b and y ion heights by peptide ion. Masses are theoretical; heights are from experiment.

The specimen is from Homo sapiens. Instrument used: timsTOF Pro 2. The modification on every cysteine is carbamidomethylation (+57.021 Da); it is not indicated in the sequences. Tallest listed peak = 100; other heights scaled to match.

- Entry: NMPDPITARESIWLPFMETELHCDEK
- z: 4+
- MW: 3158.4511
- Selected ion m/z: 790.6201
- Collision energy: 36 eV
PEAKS
646.268 -- 100 <y10^2>,
246.091 -- 92 <b2>,
768.329 -- 85 <y12^2>,
769.355 -- 85 <b7>,
551.213 -- 62 <y4>,
719.802 -- 62 <y11^2>,
688.272 -- 58 <y5>,
801.356 -- 54 <y6>,
391.182 -- 52 <y3>,
1535.651 -- 50 <y12>,
1196.059 -- 42 <y19^2>,
1351.651 -- 42 <y22^2>,
1031.446 -- 35 <y8>,
343.143 -- 28 <b3>,
1160.489 -- 28 <y9>,
930.399 -- 22 <y7>,
824.871 -- 21 <y13^2>,
1291.529 -- 15 <y10>

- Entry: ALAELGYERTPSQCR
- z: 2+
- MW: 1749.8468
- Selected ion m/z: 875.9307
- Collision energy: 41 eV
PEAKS
555.314 -- 100 <b6>,
256.166 -- 87 <b3>,
1566.733 -- 69 <y13>,
1196.548 -- 55 <y9>,
385.208 -- 44 <b4>

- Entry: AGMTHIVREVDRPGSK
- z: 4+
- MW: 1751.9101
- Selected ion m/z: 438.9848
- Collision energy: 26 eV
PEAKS
628.359 -- 100 <y11^2>,
696.889 -- 83 <y12^2>,
571.817 -- 81 <y10^2>,
747.413 -- 75 <y13^2>,
659.347 -- 35 <y6>,
388.219 -- 34 <y4>,
683.356 -- 30 <b12^2>,
379.711 -- 28 <y7^2>,
758.416 -- 26 <y7>,
812.933 -- 25 <y14^2>,
522.283 -- 19 <y9^2>,
444.233 -- 18 <y8^2>,
887.458 -- 17 <y8>,
291.166 -- 16 <y3>,
605.306 -- 16 <b11^2>,
544.320 -- 15 <y5>,
1142.628 -- 14 <y10>,
361.154 -- 14 <b4>,
498.213 -- 10 <b5>

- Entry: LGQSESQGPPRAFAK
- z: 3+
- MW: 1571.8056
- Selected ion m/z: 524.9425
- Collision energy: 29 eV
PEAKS
730.368 -- 100 <y14^2>,
529.791 -- 68 <y10^2>,
843.484 -- 59 <y8>,
786.462 -- 56 <y7>,
637.828 -- 40 <y12^2>,
422.245 -- 38 <y8^2>,
594.312 -- 35 <y11^2>,
299.171 -- 34 <b3>,
701.857 -- 33 <y13^2>,
486.275 -- 32 <y9^2>,
569.286 -- 28 <b11^2>,
971.542 -- 26 <y9>,
689.409 -- 23 <y6>,
713.857 -- 21 <b14^2>,
218.150 -- 17 <y2>,
365.218 -- 15 <y3>,
436.255 -- 13 <y4>,
730.337 -- 10 <b7>,
787.358 -- 10 <b8>,
1058.574 -- 5 <y10>,
1274.649 -- 4 <y12>,
1187.617 -- 2 <y11>

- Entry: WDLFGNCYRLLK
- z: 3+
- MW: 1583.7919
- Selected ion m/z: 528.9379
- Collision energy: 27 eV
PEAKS
512.274 -- 100 <y8^2>,
642.350 -- 96 <y10^2>,
585.808 -- 69 <y9^2>,
699.864 -- 65 <y11^2>,
260.197 -- 42 <y2>,
852.476 -- 41 <y6>,
302.114 -- 38 <b2>,
1023.540 -- 37 <y8>,
1170.609 -- 28 <y9>,
966.519 -- 22 <y7>